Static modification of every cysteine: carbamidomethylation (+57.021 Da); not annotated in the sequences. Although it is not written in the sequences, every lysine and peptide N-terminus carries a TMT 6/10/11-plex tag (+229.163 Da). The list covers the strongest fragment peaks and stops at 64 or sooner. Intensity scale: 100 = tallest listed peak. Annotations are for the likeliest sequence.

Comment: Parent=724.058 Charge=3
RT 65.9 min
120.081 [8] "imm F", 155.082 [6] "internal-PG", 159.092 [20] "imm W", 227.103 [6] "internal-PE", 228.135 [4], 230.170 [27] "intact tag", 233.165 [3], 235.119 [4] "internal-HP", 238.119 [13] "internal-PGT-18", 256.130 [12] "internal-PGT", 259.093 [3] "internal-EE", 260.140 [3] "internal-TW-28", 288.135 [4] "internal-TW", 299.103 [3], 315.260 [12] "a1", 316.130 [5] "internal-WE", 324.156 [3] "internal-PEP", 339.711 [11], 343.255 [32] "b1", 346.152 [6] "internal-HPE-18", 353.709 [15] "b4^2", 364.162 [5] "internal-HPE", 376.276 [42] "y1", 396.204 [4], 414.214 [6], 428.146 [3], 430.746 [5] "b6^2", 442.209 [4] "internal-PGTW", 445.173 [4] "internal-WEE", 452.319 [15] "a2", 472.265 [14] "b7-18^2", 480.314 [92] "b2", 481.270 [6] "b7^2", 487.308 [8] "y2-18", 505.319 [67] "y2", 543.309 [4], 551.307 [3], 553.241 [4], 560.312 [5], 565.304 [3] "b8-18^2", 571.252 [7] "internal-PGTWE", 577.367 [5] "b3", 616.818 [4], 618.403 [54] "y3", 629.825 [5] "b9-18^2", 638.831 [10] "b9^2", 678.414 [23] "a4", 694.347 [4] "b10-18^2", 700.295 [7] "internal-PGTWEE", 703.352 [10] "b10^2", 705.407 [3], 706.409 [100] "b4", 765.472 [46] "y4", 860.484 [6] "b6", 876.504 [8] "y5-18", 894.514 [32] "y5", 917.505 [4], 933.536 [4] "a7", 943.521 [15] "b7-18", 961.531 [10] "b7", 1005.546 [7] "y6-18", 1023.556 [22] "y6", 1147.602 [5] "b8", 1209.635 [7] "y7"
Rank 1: IHPEPGTWEEFLEK
Reliability: almost certain, 99%
Share of listed intensity explained: 93%
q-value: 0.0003
Source protein: Sulfotransferase 1 family member D1 (Sult1d1, Q3UZZ6)
Protein positions: 148-161
Species: Mus musculus
Neutral mass: 2169.152 Da

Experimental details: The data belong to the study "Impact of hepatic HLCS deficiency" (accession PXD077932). Sample origin: Mus musculus. Experimental condition: run type: fraction series; material: liver; genotype: Hlcs floxed; time: 24 h fasted; tmt mix: eGFP-injected control and iCre-injected Hlcs liver knockout; fraction: 3. The proteins had been digested by trypsin. Instrument used: Orbitrap Fusion Lumos. Fragmentation used: HCD.